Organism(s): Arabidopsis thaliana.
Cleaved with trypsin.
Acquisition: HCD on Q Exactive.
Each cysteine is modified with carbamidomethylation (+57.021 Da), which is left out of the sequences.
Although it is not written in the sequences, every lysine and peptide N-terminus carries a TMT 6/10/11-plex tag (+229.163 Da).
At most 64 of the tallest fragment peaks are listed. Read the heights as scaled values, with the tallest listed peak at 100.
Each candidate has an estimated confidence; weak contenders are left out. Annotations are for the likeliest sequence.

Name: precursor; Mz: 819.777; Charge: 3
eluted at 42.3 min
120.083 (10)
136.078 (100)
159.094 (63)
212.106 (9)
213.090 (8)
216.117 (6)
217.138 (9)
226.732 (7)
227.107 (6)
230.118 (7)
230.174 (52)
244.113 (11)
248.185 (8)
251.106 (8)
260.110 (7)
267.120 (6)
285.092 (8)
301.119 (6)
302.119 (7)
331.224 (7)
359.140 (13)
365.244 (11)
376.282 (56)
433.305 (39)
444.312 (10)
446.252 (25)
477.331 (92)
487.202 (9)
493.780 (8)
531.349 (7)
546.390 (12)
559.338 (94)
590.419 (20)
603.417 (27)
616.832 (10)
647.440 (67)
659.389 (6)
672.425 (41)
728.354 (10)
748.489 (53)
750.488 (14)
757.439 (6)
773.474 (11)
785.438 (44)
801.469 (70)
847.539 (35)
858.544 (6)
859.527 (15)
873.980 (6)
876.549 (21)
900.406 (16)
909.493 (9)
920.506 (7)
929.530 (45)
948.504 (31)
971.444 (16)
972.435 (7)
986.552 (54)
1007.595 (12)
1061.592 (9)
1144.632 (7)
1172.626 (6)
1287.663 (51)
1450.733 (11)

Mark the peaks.
mz,ion
376.282,y(1)+
477.331,y(2)+
590.419,y(3)+
647.440,y(4)+
748.489,y(5)+
876.549,y(6)+
1007.595,y(7)+
331.224,b(1)+
444.312,b(2)+
559.338,b(3)+
672.425,b(4)+
801.469,b(5)+
929.530,b(6)+
986.552,b(7)+
1172.626,b(8)+
1287.663,b(9)+
1450.733,b(10)+
858.544,y(6)-H2O+
859.527,y(6)-NH3+
773.474,a(5)+
1144.632,a(8)+
212.106,internal QT-H2O
216.117,internal GW-CO
230.118,internal QT
244.113,internal GW
260.110,internal MQ
302.119,internal WD
359.140,internal GWD
487.202,internal QGWD
136.078,imm Y
159.094,imm W
230.174,tag ion

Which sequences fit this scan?
TIDLEQGWDYMQTGITK
Certainty: 0.99
Close rivals: nothing close

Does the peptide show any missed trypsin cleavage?
None were missed.

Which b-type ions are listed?
b1, b2, b3, b4, b5, b6, b7, b8, b9 and b10.